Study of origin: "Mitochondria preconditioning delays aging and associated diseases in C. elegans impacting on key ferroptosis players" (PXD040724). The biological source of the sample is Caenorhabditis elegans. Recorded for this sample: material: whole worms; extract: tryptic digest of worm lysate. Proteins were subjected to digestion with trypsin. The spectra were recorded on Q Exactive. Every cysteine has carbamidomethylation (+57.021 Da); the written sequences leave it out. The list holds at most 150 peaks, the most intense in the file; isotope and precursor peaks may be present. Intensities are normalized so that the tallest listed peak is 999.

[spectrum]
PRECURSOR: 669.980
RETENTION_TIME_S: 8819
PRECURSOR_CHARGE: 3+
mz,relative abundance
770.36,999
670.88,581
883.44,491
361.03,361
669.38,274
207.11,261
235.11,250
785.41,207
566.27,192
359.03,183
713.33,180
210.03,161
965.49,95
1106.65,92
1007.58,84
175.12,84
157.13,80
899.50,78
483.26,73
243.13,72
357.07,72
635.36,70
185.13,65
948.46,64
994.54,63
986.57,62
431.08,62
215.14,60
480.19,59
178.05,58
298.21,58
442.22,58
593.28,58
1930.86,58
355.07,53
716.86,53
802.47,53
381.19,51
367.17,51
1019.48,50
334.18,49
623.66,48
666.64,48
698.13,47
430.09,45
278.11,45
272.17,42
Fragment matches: 175.12 y1, 442.22 y7²⁺, 480.19 b4, 566.27 y4, 593.28 b5, 713.33 y5, 770.36 y6, 883.44 y7
Proposed peptide: MAYNIVDNGFLGFNNYR 0.90
Elemental formula: C91H130N24O26S; Calculated monoisotopic mass: 2006.9309 Da; Share of listed intensity explained: 34%; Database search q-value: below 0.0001; Protein match: Acyl-coenzyme A oxidase acox-1.1 (acox-1.1, O62140); Protein positions: 243-259; Stretches of unproven order: M1-N4, V6-F10, N14-Y16